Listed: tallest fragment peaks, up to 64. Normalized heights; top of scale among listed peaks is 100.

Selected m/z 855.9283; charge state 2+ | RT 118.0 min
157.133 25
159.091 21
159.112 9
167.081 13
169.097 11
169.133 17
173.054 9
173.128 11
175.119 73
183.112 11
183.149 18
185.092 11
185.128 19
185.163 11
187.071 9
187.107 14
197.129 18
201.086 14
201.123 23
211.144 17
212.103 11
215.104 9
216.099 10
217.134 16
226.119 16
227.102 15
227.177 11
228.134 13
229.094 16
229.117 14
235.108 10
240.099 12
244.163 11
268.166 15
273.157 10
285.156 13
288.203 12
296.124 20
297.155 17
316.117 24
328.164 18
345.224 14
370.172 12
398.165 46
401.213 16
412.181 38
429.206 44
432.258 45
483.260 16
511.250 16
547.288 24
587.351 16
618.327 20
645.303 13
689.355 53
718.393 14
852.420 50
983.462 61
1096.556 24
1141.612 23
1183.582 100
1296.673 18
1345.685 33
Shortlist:
1. VSGGNLSLMYAADWVK	99%
Modifications: none
Formula: C77H119N19O23S
Error: -1.5 ppm
Bond coverage: 10 of 15
Protein: Oxidoreductase, Gfo/Idh/MocA family (SPO0852, Q5LV50)
Residues: 621-636
Protein's organism: Ruegeria pomeroyi
Observed mass: 1709.842 Da
Residues whose order the peaks leave open: V1-S2, G3-N5, W14-K16
Marked peaks:
ion	m/z
y3+	432.26
y4+	547.29
y5+	618.33
y6+	689.36
y7+	852.42
y8+	983.46
y9+	1096.56
y10+	1183.58
y11+	1296.67
b2+	187.11
b2-H2O+	169.10
b3-H2O+	226.12
b5-NH3+	398.17
b6-NH3+	511.25
a2+	159.11
GGN internal	229.09
GNL internal	285.16
immonium W	159.09

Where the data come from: The study's record names Alteromonas macleodii and Ruegeria pomeroyi DSS-3. Sample conditions: strain: DSS-3; material: cells; medium: acetate. For digestion, trypsin was used. Acquired on Orbitrap Fusion.